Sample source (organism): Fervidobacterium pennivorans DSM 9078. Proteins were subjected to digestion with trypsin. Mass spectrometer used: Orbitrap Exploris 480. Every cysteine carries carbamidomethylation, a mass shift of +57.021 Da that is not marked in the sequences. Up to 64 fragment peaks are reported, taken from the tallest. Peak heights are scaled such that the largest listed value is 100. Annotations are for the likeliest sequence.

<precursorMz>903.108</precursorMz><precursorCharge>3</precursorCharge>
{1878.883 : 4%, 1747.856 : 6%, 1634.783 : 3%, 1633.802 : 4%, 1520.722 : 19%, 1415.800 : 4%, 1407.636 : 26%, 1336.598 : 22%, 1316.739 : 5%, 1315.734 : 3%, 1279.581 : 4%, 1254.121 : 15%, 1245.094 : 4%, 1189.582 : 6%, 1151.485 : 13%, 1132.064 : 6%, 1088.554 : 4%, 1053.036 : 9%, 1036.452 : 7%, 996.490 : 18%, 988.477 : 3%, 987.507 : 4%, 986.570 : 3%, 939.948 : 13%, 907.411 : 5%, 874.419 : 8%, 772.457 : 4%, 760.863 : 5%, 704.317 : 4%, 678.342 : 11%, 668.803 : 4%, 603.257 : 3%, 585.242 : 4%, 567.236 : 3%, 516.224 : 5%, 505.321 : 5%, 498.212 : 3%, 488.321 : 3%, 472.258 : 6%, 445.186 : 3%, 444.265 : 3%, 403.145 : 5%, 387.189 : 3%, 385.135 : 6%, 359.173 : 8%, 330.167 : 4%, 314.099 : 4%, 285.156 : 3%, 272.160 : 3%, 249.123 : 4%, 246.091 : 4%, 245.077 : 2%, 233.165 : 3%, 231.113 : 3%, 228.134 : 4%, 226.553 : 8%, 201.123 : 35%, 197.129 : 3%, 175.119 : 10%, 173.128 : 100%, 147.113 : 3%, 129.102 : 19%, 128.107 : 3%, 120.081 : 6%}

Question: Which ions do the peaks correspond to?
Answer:
m/z 175.119: y1
m/z 678.342: y6
m/z 907.411: y8
m/z 1036.452: y9
m/z 1151.485: y10
m/z 1279.581: y11
m/z 1336.598: y12
m/z 668.803: y12^2+
m/z 1407.636: y13
m/z 704.317: y13^2+
m/z 1520.722: y14
m/z 760.863: y14^2+
m/z 1633.802: y15
m/z 1747.856: y16
m/z 874.419: y16^2+
m/z 1878.883: y17
m/z 939.948: y17^2+
m/z 996.490: y18^2+
m/z 1053.036: y19^2+
m/z 1088.554: y20^2+
m/z 1132.064: y21^2+
m/z 1189.582: y22^2+
m/z 201.123: b2
m/z 330.167: b3
m/z 603.257: b6
m/z 472.258: y4-18
m/z 567.236: y10-18^2+
m/z 1245.094: y23-18^2+
m/z 173.128: a2
m/z 228.134: NI internal
m/z 245.077: ED internal
m/z 246.091: MN internal
m/z 272.160: SAI internal
m/z 359.173: LMN internal
m/z 387.189: DSAI internal
m/z 403.145: EDSA internal

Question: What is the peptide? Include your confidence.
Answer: TVEDSAILMNIIAGKDENDSTTVDR
How sure: 99%

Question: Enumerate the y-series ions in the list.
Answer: y1, y6, y8, y9, y10, y11, y12, y13, y14, y15, y16, y17, y18, y19, y20, y21 and y22.

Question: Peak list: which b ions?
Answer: b2, b3 and b6.

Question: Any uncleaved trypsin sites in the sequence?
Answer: Yes: after K15 (1 in all).